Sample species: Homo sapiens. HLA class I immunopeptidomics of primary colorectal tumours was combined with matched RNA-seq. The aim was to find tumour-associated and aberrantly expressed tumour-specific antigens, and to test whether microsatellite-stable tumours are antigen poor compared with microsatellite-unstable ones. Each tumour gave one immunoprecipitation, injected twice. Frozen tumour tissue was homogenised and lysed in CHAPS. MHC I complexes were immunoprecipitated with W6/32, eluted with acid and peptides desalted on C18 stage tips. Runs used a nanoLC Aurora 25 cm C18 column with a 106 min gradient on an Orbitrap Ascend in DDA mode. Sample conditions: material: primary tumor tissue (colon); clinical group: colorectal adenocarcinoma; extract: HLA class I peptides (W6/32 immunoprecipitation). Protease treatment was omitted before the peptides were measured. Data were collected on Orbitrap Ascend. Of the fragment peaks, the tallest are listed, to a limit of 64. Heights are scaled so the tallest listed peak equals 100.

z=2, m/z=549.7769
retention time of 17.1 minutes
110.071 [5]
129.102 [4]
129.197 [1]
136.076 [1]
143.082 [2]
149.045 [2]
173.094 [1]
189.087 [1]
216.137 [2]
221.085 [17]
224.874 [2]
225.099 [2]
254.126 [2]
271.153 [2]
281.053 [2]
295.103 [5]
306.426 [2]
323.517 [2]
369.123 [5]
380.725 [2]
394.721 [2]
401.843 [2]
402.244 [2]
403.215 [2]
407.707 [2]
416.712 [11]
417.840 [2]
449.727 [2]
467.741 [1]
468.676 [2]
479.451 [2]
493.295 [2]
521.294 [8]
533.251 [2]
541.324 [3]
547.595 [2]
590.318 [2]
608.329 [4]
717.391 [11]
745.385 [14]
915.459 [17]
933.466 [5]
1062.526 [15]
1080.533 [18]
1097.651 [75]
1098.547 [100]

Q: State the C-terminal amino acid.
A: Residue: phenylalanine (F).

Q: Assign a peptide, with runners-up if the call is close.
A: {"NRIHSHSTF": 0.99}

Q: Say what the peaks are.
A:
* 1098.55 = precursor+
* 915.46 = b(8)-H2O+
* 745.39 = b(6)+
* 717.39 = a(6)+
* 416.71 = b(7)++
* 521.29 = b(4)+
* 110.07 = imm(H)
* 933.47 = b(8)+
* 608.33 = b(5)+
* 407.71 = b(7)-H2O++
* 590.32 = b(5)-H2O+
* 271.15 = b(2)+
* 254.13 = b(2)-NH3+

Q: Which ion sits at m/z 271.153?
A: m/z 271.153 is labelled b(2)+, which refers to the first 2 residues (NR), charge 1+.

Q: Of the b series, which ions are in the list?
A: b2, b4, b5, b6, b7 and b8.

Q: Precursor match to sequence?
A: The calculated m/z equals 549.7756; accordingly, the error equals +2.4 ppm.